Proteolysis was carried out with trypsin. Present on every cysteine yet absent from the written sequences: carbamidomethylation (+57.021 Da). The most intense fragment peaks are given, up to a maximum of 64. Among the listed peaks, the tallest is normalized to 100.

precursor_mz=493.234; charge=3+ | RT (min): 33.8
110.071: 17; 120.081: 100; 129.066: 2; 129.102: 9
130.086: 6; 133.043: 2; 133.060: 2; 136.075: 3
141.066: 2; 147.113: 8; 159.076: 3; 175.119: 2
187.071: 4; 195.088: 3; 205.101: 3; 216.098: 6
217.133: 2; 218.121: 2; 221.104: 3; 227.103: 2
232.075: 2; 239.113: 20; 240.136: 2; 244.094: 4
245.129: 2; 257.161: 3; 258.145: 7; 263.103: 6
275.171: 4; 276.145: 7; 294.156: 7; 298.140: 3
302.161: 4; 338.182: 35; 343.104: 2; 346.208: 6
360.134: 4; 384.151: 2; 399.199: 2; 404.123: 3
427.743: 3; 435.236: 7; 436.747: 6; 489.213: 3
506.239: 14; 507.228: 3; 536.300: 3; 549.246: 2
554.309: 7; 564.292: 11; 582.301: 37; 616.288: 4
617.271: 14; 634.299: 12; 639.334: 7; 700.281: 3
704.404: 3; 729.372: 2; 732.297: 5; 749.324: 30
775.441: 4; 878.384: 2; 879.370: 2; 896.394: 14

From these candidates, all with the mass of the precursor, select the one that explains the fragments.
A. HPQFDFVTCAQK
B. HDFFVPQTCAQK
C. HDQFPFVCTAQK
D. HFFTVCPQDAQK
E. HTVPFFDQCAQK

Answer: E
b and y ions with a match: 4 for A, 4 for B, 3 for C, 3 for D and 13 for E.

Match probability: 99%
Labelled peaks: y1 (147.113), y2 (275.171), y3 (346.208), y4 (506.239), y5 (634.299), y6 (749.324), y7 (896.394), b2 (239.113), b3 (338.182), b4 (435.236), b4++ (218.121), b5 (582.301), b6 (729.372), y1-H2O (129.102), y1-NH3 (130.086), y2-H2O (257.161), y2-NH3 (258.145), y4-NH3 (489.213), y5-NH3 (617.271), y6-NH3 (732.297), y7-H2O (878.384), y7-NH3 (879.370), b2-H2O (221.104), b5-H2O (564.292), a5 (554.309), DQ-CO internal (216.098), PF-CO internal (217.133), CA internal (232.075), DQ internal (244.094), PF internal (245.129), FD internal (263.103), QCA internal (360.134), DQC internal (404.123), imm H (110.071), imm F (120.081), imm C(cam) (133.043)